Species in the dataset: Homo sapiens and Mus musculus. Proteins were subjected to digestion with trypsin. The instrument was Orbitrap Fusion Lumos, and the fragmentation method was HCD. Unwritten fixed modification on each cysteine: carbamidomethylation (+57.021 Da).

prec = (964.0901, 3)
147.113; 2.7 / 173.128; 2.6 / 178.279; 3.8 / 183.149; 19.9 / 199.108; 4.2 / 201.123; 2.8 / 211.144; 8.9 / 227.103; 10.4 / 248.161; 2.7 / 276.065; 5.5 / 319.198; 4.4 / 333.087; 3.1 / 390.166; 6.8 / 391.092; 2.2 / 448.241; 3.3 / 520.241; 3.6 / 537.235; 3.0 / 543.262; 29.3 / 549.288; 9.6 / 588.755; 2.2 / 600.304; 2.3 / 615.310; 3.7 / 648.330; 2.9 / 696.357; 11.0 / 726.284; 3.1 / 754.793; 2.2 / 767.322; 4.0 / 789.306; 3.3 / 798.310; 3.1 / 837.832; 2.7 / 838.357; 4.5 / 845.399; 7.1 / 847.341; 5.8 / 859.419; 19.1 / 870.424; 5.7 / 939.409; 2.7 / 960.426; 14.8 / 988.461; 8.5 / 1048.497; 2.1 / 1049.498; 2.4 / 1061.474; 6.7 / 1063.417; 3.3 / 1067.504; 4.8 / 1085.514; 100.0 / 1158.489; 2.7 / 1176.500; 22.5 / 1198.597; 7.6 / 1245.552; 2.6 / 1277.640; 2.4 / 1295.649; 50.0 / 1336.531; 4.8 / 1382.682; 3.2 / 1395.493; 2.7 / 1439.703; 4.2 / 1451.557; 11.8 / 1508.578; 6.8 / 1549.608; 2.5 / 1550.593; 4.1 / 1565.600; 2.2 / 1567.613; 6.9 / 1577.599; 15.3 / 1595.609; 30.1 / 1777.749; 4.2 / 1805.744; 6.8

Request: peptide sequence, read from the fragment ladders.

Precursor m/z = 964.0901, charge = 3+, neutral mass = 2889.248 Da.

The y ladder begins at 19.018 (water plus a proton) and is read from the C-terminus:
y1 147.113: +128.095 = K
y2 248.161: +101.048 = T
y3 319.198: +71.037 = A
y4 448.241: +129.043 = E
y5 549.288: +101.047 = T
y6 696.357: +147.069 = F
y7 859.419: +163.062 = Y
y8 988.461: +129.042 = E
y9 1085.514: +97.053 = P
y10 1198.597: +113.083 = L/I
y11 1295.649: +97.052 = P
y12 1382.682: +87.033 = S
y13 1439.703: +57.021 = G
From the end of the y ladder to the whole peptide (MH+): 1450.55 = a gap that this step does not resolve

We read the b series from the N-terminus, starting from a proton (1.007):
b2 201.123: +200.116 = a gap, perhaps L/I + S, or T + V
b ion 615.310: +414.187 = a gap that this step does not resolve
b ion 845.399: +230.089 = a gap, perhaps E + T, or M + V
b ion 960.426: +115.027 = D
b ion 1061.474: +101.048 = T
b ion 1176.500: +115.026 = D
b ion 1336.531: +160.031 = C(+57.02)
b ion 1451.557: +115.026 = D
b ion 1508.578: +57.021 = G
b ion 1595.609: +87.031 = S
b ion 1805.744: +210.135 = a gap, perhaps L/I + P

Result: [200.116 Da][414.187 Da][230.089 Da]DTDCDGSPLPEYFTEATK, incomplete where a mass is shown. L = Leu or Ile.

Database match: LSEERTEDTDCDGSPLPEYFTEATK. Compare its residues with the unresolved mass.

- LS: calculated 200.116, observed 200.116
- EER: calculated 414.186, observed 414.187
- TE: calculated 230.090, observed 230.089
Its calculated mass is 2889.250 Da, and the precursor gives 2889.248.

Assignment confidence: 99%
Ion assignments: 147.113 y1 | 173.128 a2 | 183.149 internal PL-CO | 199.108 internal PE-CO | 201.123 b2 | 211.144 internal PL | 227.103 internal PE | 248.161 y2 | 276.065 internal DC | 319.198 y3 | 333.087 internal CDG | 390.166 internal PEY | 391.092 internal DCD | 448.241 y4 | 537.235 internal PEYF | 543.262 y9++ | 549.288 y5 | 588.755 b10++ | 600.304 internal PLPEY | 615.310 b5 | 648.330 y11++ | 696.357 y6 | 726.284 b12++ | 754.793 b13++ | 767.322 internal PEYFTE | 789.306 b14-H2O++ | 798.310 b14++ | 837.832 b15-H2O++ | 845.399 b7 | 859.419 y7 | 960.426 b8 | 988.461 y8 | 1061.474 b9 | 1067.504 y9-H2O | 1085.514 y9 | 1158.489 b10-H2O | 1176.500 b10 | 1198.597 y10 | 1277.640 y11-H2O | 1295.649 y11 | 1336.531 b11 | 1382.682 y12 | 1439.703 y13 | 1451.557 b12 | 1508.578 b13 | 1567.613 a14 | 1577.599 b14-H2O | 1595.609 b14 | 1777.749 a16 | 1805.744 b16